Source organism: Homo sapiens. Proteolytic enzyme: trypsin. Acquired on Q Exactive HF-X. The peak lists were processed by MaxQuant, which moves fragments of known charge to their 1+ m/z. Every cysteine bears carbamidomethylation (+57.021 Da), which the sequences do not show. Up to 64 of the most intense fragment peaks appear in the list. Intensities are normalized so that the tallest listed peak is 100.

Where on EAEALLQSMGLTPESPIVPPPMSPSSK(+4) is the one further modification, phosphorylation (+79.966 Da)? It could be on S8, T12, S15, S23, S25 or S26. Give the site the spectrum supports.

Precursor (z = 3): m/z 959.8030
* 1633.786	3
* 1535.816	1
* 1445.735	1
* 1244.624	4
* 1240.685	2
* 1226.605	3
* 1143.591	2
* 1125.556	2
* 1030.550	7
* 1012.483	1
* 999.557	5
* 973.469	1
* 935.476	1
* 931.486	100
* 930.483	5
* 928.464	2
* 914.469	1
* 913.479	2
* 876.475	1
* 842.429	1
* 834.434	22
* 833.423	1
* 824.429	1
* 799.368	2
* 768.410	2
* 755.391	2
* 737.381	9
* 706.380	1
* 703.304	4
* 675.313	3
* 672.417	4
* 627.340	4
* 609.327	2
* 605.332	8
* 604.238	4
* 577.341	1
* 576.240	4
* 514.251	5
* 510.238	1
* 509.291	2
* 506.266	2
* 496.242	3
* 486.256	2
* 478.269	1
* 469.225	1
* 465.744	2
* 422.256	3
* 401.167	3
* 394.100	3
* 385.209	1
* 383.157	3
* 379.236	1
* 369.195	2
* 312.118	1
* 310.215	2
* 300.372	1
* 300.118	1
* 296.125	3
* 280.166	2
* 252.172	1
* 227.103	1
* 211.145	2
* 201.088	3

It is on S15, making the peptide EAEALLQSMGLTPES(ph)PIVPPPMSPSSK(+4). A fit to b12 at 1244.624 and y15 at 1633.786 is obtained with S15 and not with T12. Take b8 at 842.429, b12 at 1244.624 and y15 at 1633.786: this evidence fits S15 and not S8. The ions y8 at 834.434, y9 at 931.486 and y10 at 1030.550 fit S15 and not S23.

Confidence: confident, 99%
Labelled peaks:
m/z 201.088: b2
m/z 211.145: int PI
m/z 227.103: int PE
m/z 310.215: int PIV
m/z 312.118: b3-H2O
m/z 369.195: y7++
m/z 383.157: b4-H2O
m/z 385.209: int AEAL
m/z 394.100: int PES(ph)
m/z 401.167: b4
m/z 422.256: y4
m/z 486.256: a5
m/z 496.242: b5-H2O
m/z 509.291: y5
m/z 510.238: int PPPMS
m/z 514.251: b5
m/z 604.238: int PES(ph)PI
m/z 609.327: b6-H2O
m/z 627.340: b6
m/z 703.304: int PES(ph)PIV
m/z 737.381: y7
m/z 755.391: b7
m/z 768.410: y15-H3PO4++
m/z 834.434: y8
m/z 842.429: b8
m/z 913.479: y9-H2O
m/z 914.469: y9-NH3
m/z 931.486: y9
m/z 973.469: b9
m/z 1012.483: b10-H2O
m/z 1030.550: y10
m/z 1125.556: b11-H2O
m/z 1226.605: b12-H2O
m/z 1240.685: y12
m/z 1244.624: b12
m/z 1535.816: y15-H3PO4
m/z 1633.786: y15